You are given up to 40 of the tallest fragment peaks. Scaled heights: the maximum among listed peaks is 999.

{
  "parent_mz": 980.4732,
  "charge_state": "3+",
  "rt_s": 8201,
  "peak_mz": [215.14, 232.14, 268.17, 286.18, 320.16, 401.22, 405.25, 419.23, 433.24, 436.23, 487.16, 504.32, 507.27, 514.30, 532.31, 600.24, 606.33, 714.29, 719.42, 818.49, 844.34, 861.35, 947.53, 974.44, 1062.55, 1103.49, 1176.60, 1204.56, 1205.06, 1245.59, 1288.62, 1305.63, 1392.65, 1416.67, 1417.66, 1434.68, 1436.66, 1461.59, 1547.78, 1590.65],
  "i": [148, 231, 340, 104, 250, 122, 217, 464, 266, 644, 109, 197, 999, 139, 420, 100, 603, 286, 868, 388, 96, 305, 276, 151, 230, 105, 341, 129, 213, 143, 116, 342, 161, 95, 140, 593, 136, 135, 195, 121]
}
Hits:
1. ITAFVPNDGCLNFIEENDEVLVAGFGR: 0.99
PTMs: none | Calculated mass: 2938.4171 Da | Mass error: -6.6 ppm | Share of listed intensity explained: 87% | Bond coverage: 17 of 26 | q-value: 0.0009 | From protein: Small ribosomal subunit protein uS12 (Rps23, G3HIY3) | Protein positions: 81-107 | Observed mass: 2938.398 Da | Order not fixed by the main ion series: I1-T2, P6-N12, G24-F25, G26-R27
Ion assignments:
  215.14 b2
  232.14 y2
  268.17 b3-18
  286.18 b3
  320.16 int(TAF)
  405.25 a4
  419.23 int(TAFV)
  433.24 b4
  436.23 y4
  487.16 int(PNDGC)
  504.32 a5
  507.27 y5
  514.30 b5-18
  532.31 b5
  600.24 int(PNDGCL)
  606.33 y6
  719.42 y7
  818.49 y8
  947.53 y9
  1062.55 y10
  1176.60 y11
  1204.56 y22^2
  1205.06 y22^2 isotope
  1245.59 b12
  1288.62 y12-17
  1305.63 y12
  1392.65 b13
  1416.67 y13-18
  1417.66 y13-17
  1434.68 y13
  1547.78 y14

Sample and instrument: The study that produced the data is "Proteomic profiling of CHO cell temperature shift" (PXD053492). organism=Cricetulus griseus. Recorded for this sample: strain: CHO-K1 (monoclonal antibody producing); material: cells; medium: SFM-II; treatment: 37 °C (no shift). The proteins underwent trypsin digestion. Tandem mass spectra were obtained on Orbitrap Eclipse by means of HCD fragmentation.